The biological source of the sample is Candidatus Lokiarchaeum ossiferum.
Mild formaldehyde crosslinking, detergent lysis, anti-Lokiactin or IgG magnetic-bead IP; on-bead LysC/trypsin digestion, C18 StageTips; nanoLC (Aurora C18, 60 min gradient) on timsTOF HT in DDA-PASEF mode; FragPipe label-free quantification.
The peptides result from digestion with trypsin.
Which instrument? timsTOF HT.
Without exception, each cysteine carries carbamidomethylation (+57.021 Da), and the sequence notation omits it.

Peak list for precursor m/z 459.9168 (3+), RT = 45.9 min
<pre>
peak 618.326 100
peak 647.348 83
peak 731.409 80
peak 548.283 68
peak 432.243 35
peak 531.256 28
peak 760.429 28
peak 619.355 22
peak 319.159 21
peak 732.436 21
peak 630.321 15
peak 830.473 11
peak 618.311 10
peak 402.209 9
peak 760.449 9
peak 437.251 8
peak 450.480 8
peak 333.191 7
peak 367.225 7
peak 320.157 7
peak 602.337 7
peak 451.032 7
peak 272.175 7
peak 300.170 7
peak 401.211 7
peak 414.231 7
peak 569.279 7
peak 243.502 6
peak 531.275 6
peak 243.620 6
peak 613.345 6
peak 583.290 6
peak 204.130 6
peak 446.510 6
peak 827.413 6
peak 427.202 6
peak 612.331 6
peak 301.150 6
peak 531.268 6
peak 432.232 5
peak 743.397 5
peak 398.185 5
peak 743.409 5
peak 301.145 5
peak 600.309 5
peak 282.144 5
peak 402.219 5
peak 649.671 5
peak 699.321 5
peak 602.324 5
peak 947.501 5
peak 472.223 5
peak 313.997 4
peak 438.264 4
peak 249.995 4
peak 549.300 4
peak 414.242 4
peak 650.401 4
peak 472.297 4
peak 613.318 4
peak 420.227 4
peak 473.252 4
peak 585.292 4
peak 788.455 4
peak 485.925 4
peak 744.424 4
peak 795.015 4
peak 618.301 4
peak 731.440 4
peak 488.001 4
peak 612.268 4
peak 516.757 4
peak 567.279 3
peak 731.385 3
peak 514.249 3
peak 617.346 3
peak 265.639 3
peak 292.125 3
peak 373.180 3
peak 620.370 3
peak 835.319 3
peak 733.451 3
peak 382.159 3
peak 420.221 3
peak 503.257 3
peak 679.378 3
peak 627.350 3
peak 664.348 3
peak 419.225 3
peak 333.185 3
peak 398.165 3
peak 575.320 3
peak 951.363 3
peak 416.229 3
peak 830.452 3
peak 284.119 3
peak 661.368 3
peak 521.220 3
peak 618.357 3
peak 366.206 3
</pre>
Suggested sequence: KGFSQVLWLDGK, 0.90
Chemical formula: C65H100N16O17
Calculated monoisotopic mass: 1376.7452 Da
Intensity explained: 62%
Backbone bonds with an ion: 7 of 11
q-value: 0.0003
Source protein: Branched-chain-amino-acid aminotransferase (NEF87_001448, A0ABY6HNS4)
Residues: 211-222
Protein's organism: Candidatus Lokiarchaeum
Measured neutral mass: 1376.729 Da
Residues whose order the peaks leave open: K1-F3, D10-K12
Peak annotations: 265.64 is b5-H2O²⁺; 272.18 is int LW-CO; 292.13 is int GFS; 300.17 is int LW; 301.15 is y3-H2O; 319.16 is y3; 333.19 is b3; 366.21 is y6²⁺; 402.21 is b4-H2O; 414.23 is y4-H2O; 420.23 is b4; 432.24 is y4; 531.26 is b5-NH3; 548.28 is b5; 600.31 is y5-H2O; 618.33 is y5; 619.36 is a6; 630.32 is b6-NH3; 647.35 is b6; 731.41 is y6; 732.44 is a7; 743.41 is b7-NH3; 760.43 is b7; 830.47 is y7